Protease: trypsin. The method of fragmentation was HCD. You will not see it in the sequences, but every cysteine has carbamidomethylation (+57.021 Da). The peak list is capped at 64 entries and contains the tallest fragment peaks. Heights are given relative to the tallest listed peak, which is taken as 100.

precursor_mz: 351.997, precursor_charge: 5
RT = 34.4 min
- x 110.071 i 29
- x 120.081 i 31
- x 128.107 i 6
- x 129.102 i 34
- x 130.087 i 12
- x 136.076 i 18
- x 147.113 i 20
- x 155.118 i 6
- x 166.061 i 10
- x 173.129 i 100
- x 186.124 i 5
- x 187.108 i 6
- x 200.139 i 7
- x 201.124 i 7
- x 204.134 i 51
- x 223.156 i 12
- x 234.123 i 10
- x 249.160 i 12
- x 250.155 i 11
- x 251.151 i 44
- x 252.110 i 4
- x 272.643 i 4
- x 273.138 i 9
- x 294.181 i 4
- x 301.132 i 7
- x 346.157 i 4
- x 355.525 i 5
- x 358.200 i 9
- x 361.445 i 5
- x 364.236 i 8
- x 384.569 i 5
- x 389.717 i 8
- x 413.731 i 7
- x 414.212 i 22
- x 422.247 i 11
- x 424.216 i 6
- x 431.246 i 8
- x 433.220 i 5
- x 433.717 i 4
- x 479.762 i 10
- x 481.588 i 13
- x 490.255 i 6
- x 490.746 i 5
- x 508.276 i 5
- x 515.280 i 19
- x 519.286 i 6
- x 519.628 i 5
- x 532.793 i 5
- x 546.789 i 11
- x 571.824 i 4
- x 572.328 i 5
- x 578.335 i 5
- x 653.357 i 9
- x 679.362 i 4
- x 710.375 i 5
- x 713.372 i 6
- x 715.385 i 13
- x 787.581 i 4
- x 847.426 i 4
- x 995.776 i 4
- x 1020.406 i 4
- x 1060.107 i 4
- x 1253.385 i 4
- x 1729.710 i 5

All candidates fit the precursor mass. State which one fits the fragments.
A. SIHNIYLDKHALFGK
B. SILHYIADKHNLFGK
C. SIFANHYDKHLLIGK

B
Ion types: b and y; matched: 4 for A, 13 for B and 4 for C.

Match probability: 99%
Marked peaks: 147.113 y1, 204.134 y2, 578.335 y5, 715.385 y6, 358.200 y6²⁺, 422.247 y7²⁺, 479.762 y8²⁺, 515.280 y9²⁺, 571.824 y10²⁺, 653.357 y11²⁺, 481.588 y12³⁺, 519.286 y13³⁺, 201.124 b2, 129.102 y1-H2O, 130.087 y1-NH3, 186.124 y2-H2O, 187.108 y2-NH3, 413.731 y7-NH3²⁺, 713.372 y12-NH3²⁺, 173.129 a2, 223.156 int. LH-CO, 251.151 int. LH, 252.110 int. HN, 301.132 int. HY, 364.236 int. ILH, 414.212 int. LHY, 110.071 imm H, 120.081 imm F, 136.076 imm Y, 572.328 y10²⁺+i